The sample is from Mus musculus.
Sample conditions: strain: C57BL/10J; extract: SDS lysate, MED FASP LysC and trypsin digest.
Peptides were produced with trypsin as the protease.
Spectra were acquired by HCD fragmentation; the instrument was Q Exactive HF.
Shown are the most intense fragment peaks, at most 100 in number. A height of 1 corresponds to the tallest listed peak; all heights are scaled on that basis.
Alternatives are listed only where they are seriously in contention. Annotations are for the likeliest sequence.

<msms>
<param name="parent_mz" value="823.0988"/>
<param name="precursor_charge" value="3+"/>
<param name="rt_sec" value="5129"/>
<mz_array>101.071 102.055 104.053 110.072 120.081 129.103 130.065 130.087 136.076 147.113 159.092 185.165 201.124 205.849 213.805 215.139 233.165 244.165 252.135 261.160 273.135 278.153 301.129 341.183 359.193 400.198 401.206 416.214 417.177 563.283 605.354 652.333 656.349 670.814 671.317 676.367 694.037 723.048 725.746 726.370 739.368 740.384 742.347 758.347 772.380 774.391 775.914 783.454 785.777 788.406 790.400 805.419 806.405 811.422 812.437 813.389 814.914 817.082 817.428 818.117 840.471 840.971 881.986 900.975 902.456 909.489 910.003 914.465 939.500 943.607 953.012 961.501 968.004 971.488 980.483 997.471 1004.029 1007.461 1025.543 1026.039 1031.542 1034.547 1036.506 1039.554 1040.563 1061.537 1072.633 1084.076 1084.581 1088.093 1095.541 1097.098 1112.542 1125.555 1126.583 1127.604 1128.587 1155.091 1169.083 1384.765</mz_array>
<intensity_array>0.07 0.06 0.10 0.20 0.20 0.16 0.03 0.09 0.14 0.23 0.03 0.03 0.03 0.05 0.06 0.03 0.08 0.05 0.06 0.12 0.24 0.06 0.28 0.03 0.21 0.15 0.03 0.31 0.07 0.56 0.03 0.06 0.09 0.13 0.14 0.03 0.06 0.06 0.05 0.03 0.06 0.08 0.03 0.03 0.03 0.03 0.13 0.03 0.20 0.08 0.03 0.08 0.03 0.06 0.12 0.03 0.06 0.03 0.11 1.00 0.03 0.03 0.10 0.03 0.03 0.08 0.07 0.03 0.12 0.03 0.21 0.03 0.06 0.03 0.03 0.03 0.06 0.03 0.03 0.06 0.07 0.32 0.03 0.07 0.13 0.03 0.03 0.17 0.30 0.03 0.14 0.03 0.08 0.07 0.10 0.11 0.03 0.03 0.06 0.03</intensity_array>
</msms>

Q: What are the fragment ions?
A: y1 (147.113), y9 (1072.633), y10²⁺ (605.354), y14²⁺ (783.454), y15²⁺ (840.971), y16²⁺ (909.489), y17²⁺ (953.012), y18²⁺ (1034.547), y19²⁺ (1084.076), b2 (301.129), b3 (400.198), y1-H2O (129.103), y1-NH3 (130.087), y16-NH3²⁺ (900.975), y18-H2O²⁺ (1025.543), y18-NH3²⁺ (1026.039), b16-H2O²⁺ (902.456), b17-H2O²⁺ (980.483), a2 (273.135), p-H2O³⁺ (817.082), p-NH3³⁺ (817.428), immonium E (102.055), immonium H (110.072), immonium Y (136.076), immonium W (159.092), y19²⁺+i (1084.581)

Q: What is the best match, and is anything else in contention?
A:
* NWVYSHDGVSLHELLARELTK, near certain, 99%

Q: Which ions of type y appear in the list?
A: y1, y9, y10, y14, y15, y16, y17, y18 and y19.

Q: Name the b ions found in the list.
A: b2 and b3.

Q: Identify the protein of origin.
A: Frataxin, mitochondrial (Fxn, O35943), residues 169 to 189.

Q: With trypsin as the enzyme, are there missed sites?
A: Missed cleavages: 1; C-terminal to R17.